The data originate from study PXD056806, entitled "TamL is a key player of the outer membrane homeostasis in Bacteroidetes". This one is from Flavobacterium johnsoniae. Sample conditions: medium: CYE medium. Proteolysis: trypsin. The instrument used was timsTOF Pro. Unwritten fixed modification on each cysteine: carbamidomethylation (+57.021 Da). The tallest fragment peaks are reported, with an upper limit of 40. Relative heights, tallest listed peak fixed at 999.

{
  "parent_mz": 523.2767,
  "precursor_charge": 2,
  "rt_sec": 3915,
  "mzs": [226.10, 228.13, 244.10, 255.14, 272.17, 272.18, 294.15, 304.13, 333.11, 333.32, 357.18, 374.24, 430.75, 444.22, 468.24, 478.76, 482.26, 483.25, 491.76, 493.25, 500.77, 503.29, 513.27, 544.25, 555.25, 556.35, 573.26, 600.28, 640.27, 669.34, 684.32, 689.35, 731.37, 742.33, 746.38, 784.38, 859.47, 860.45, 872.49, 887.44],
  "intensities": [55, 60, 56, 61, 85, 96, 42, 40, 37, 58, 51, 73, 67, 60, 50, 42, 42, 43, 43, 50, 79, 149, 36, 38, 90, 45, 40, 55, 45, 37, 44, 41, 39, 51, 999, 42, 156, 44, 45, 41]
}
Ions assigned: y6 = 746.38, y7 = 859.47, y4 = 503.29, a2 = 272.18, y3 = 374.24, int. NL = 228.13, int. ENL = 357.18
Rank 1: WIGWENLK 99%
PTMs: none; Chemical formula: C51H72N12O12; Intensity explained: 49%; Bonds covered: 4 of 7; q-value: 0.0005; Protein match: Permease of the drug/metabolite transporter (DMT) superfamily (SAMN05444388_101180, A0A1M5FZ11); Residues: 63-70; Order not fixed by the main ion series: G3-W4, N6-K8